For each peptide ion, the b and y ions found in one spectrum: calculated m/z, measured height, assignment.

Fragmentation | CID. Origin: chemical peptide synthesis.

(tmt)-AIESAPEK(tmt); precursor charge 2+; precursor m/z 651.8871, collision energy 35
  301.207 = 30 b1
  376.276 = 37 y1
  380.724 = 4 y5++
  414.291 = 27 b2
  445.245 = 1 y6++
  505.318 = 6 y2
  543.334 = 52 b3
  602.371 = 100 y3
  630.366 = 63 b4
  673.408 = 33 y4
  701.403 = 53 b5
  760.440 = 47 y5
  798.456 = 2 b6
  889.483 = 35 y6
  927.498 = 19 b7
  1002.567 = 30 y7

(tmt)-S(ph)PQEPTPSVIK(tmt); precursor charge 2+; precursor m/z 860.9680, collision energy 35
  376.276 = 39 y1
  386.760 = 1 y5++
  397.169 = 37 b1
  485.810 = 2 y7++
  489.360 = 21 y2
  550.332 = 1 y8++
  588.428 = 5 y3
  614.361 = 2 y9++
  622.280 = 12 b3
  662.887 = 5 y10++
  675.460 = 4 y4
  751.323 = 69 b4
  772.513 = 40 y5
  848.375 = 1 b5
  873.561 = 2 y6
  949.423 = 3 b6
  970.613 = 100 y7
  1046.476 = 2 b7
  1099.656 = 12 y8
  1133.508 = 1 b8
  1227.715 = 1 y9
  1232.576 = 1 b9
  1324.767 = 80 y10
  1345.660 = 14 b10

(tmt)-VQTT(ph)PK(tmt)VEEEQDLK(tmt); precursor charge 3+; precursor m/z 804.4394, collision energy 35
  329.239 = 1 b1
  376.276 = 3 y1
  457.297 = 1 b2
  489.360 = 11 y2
  558.345 = 1 b3
  597.338 = 6 b6++
  646.873 = 3 b7++
  711.394 = 4 b8++
  732.445 = 2 y4
  739.359 = 2 b4
  775.915 = 4 b9++
  788.453 = 1 y9++
  836.980 = 100 y10++
  840.437 = 2 b10++
  861.488 = 2 y5
  904.466 = 2 b11++
  961.979 = 10 b12++
  978.011 = 1 y12++
  990.531 = 2 y6
  1018.521 = 2 b13++
  1119.573 = 4 y7
  1193.670 = 1 b6
  1218.641 = 2 y8

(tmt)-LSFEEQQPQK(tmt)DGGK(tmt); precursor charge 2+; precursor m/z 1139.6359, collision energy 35
  343.254 = 3 b1
  376.276 = 4 y1
  430.286 = 6 b2
  433.297 = 2 y2
  490.319 = 63 y3
  577.355 = 5 b3
  594.361 = 7 y7++
  605.346 = 10 y4
  658.390 = 1 y8++
  706.397 = 25 b4
  722.420 = 2 y9++
  786.941 = 8 y10++
  835.440 = 24 b5
  837.467 = 5 b10++
  851.462 = 3 y11++
  894.980 = 66 b11++
  923.491 = 5 b12++
  924.996 = 7 y12++
  952.002 = 5 b13++
  962.604 = 15 y5
  963.498 = 33 b6
  968.512 = 29 y13++
  1090.662 = 6 y6
  1091.557 = 74 b7
  1187.715 = 100 y7
  1188.610 = 31 b8
  1315.773 = 7 y8
  1316.668 = 10 b9
  1443.832 = 10 y9
  1572.875 = 11 y10
  1673.926 = 7 b10
  1701.917 = 5 y11
  1788.953 = 60 b11
  1845.975 = 2 b12
  1848.986 = 4 y12
  1902.996 = 3 b13
  1936.018 = 9 y13

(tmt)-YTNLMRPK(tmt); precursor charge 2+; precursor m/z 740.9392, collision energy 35
  376.276 = 22 y1
  380.739 = 19 y4++
  393.234 = 27 b1
  473.328 = 100 y2
  494.281 = 17 b2
  504.779 = 19 b6++
  544.826 = 7 y7++
  553.305 = 5 b7++
  608.324 = 26 b3
  629.430 = 19 y3
  721.408 = 42 b4
  760.470 = 23 y4
  852.449 = 23 b5
  873.554 = 17 y5
  987.597 = 28 y6
  1008.550 = 43 b6
  1088.645 = 62 y7
  1105.603 = 4 b7

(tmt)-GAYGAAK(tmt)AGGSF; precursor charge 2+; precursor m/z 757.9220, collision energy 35
  287.192 = 10 b1
  358.229 = 26 b2
  398.232 = 4 y6++
  438.198 = 2 y5
  469.269 = 6 y8++
  497.780 = 6 y9++
  521.292 = 30 b3
  539.326 = 100 b7++
  574.845 = 58 b8++
  578.314 = 34 b4
  579.311 = 9 y10++
  603.356 = 41 b9++
  631.867 = 62 b10++
  649.351 = 41 b5
  675.383 = 83 b11++
  720.388 = 47 b6
  795.456 = 22 y6
  866.493 = 31 y7
  937.530 = 12 y8
  994.552 = 54 y9
  1077.646 = 7 b7
  1157.615 = 35 y10
  1228.652 = 13 y11
  1262.726 = 2 b10

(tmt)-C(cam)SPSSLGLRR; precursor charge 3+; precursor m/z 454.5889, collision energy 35
  175.119 = 54 y1
  222.656 = 5 y3++
  251.166 = 10 y4++
  307.708 = 24 y5++
  331.220 = 12 y2
  351.224 = 24 y6++
  390.201 = 17 b1
  394.741 = 5 y7++
  443.267 = 37 y8++
  444.304 = 66 y3
  477.233 = 68 b2
  486.783 = 27 y9++
  501.326 = 56 y4
  594.324 = 100 b9++
  614.410 = 10 y5
  661.318 = 22 b4
  701.442 = 5 y6
  748.350 = 51 b5
  861.434 = 5 b6
  918.455 = 5 b7
  1031.539 = 7 b8

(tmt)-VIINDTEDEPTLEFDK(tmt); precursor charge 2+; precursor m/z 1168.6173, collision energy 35
  329.239 = 3 b1
  376.276 = 50 y1
  442.323 = 23 b2
  491.303 = 5 y2
  555.407 = 17 b3
  604.324 = 1 y8++
  638.371 = 20 y3
  669.450 = 18 b4
  726.359 = 1 y10++
  767.414 = 25 y4
  784.477 = 85 b5
  834.396 = 2 y12++
  880.498 = 13 y5
  885.524 = 9 b6
  891.418 = 2 y13++
  947.960 = 1 y14++
  981.545 = 5 y6
  1004.502 = 3 y15++
  1014.567 = 22 b7
  1078.598 = 64 y7
  1129.594 = 100 b8
  1207.641 = 57 y8
  1258.636 = 52 b9
  1322.668 = 16 y9
  1355.689 = 4 b10
  1451.710 = 10 y10
  1456.737 = 4 b11
  1552.758 = 43 y11
  1569.821 = 7 b12
  1667.785 = 12 y12
  1698.864 = 13 b13
  1781.828 = 14 y13
  1845.932 = 4 b14
  1894.912 = 7 y14
  1960.959 = 24 b15

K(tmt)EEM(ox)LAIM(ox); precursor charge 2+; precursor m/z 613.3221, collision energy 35
  279.137 = 19 y2
  350.174 = 6 y3
  438.739 = 2 b5++
  463.258 = 5 y4
  474.257 = 37 b6++
  487.308 = 5 b2
  530.799 = 100 b7++
  739.336 = 1 y6
  763.386 = 6 b4
  876.470 = 15 b5
  947.507 = 44 b6
  1060.591 = 35 b7

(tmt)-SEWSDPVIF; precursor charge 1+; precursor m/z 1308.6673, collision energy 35
  446.245 = 4 b2
  632.324 = 4 b3
  719.356 = 5 b4
  834.383 = 100 b5
  931.436 = 2 b6
  1030.504 = 19 b7
  1143.588 = 37 b8

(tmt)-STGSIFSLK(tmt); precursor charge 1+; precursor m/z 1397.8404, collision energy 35
  418.250 = 2 b2
  475.271 = 7 b3
  489.360 = 20 y2
  562.303 = 40 b4
  576.392 = 40 y3
  675.387 = 60 b5
  723.460 = 57 y4
  822.456 = 93 b6
  836.544 = 17 y5
  909.488 = 100 b7
  923.576 = 14 y6
  980.598 = 39 y7
  1022.572 = 63 b8
  1081.646 = 59 y8